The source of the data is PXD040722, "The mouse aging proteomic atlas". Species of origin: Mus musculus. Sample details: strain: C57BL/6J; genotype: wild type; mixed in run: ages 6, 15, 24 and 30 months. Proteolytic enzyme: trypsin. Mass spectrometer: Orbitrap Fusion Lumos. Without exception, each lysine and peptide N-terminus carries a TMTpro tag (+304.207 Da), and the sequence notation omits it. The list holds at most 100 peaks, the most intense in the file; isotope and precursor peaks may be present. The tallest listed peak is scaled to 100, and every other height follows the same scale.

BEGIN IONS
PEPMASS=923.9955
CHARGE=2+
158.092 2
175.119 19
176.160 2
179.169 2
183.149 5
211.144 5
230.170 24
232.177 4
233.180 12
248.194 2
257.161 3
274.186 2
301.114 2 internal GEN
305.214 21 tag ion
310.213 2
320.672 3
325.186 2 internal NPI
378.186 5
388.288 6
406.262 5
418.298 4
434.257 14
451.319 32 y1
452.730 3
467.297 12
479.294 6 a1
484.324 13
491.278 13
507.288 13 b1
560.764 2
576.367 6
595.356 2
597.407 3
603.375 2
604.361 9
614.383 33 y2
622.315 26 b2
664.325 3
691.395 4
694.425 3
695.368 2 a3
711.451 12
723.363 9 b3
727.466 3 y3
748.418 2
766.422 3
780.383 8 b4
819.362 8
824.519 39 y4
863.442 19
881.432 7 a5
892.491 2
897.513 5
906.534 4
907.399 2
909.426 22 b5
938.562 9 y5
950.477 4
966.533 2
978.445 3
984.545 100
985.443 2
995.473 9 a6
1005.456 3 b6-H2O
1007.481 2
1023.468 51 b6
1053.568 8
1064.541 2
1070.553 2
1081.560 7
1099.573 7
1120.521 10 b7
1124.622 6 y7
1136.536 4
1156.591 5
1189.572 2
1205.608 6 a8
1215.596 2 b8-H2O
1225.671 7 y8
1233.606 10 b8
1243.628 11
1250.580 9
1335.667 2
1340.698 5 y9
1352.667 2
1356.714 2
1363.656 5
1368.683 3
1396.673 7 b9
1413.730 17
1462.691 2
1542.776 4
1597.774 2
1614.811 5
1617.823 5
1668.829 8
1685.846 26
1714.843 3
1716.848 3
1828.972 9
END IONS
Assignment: W(+15.99)DTGENPIYK
Confidence: 90%
Other contenders: n/a
Calculated mass: 1845.9758 Da | Mass error: +0.3 ppm | Matched intensity: 40% | Backbone bonds with an ion: 9 of 9 | Taxon: Mus musculus | Order not fixed by the main ion series: none